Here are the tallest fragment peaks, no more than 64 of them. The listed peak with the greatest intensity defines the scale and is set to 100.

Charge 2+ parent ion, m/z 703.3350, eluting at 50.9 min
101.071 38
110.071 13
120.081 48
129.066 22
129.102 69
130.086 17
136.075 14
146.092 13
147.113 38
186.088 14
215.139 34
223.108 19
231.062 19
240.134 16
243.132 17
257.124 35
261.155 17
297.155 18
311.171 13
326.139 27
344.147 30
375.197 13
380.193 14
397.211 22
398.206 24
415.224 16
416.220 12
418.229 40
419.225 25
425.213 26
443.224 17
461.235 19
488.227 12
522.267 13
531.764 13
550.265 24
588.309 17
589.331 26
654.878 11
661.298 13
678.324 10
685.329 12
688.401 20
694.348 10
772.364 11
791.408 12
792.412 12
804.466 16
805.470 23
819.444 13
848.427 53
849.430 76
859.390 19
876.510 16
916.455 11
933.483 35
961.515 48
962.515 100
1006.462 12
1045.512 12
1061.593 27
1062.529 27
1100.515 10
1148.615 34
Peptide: DDIENMVKNAEK
Confidence: confident
Calculated monoisotopic mass: 1404.6555 Da; Precursor error: -0.0 ppm; Backbone bonds with an ion: 8 of 11; Organism: Mus musculus; Measured neutral mass: 1404.655 Da; Stretches of unproven order: N9-E11
Labelled peaks:
y_1	147.113
y_4	461.235
y_5	589.331
y_6	688.401
y_7	819.444
y_8	933.483
y_9	1062.529
y_9 2+	531.764
y_10 2+	588.309
b_2	231.062
b_3	344.147
y_1-H2O	129.102
y_1-NH3	130.086
y_4-H2O	443.224
y_8-NH3	916.455
b_3-H2O	326.139
Probable co-eluting peptide: AGQSVIGLQMGTNK/2 at m/z 702.37, with b_2 129.066, b_3 257.124, y_2 261.155, y_4 419.225, y_5 550.265, y_6 678.324, y_7 791.408, y_8 848.427, y_9 961.515

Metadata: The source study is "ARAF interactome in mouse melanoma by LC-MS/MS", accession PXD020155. The biological material was derived from Mus musculus. Protease: trypsin. The fragmentation method was HCD, and the measurements were made on Q Exactive HF-X.